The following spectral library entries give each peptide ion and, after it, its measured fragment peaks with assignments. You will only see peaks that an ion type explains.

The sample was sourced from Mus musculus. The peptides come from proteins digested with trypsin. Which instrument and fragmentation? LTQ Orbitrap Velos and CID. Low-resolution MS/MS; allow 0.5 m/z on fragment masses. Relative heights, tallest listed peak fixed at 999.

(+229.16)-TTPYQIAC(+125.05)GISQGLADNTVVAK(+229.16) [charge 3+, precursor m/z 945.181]
376.3	346	y1
447.3	552	y2
546.4	531	y3
547.4	153	y3 iso1
645.4	287	y4
838.1	805	b13^2
933.5	381	b6
934.4	164	b6 iso1
975.5	205	y7
1004.5	197	b7
1029.6	142	y8-17
1046.6	292	y8
1047.6	152	y8 iso1
1086.5	184	b18-18^2 or b18-17^2
1095.3	518	b18^2
1135.8	999	b19-18^2
1144.8	486	b19^2
1185.3	316	b20-18^2
1194.5	850	b20^2
1216.6	147	y10
1232.5	158	b8
Confidence: 0.99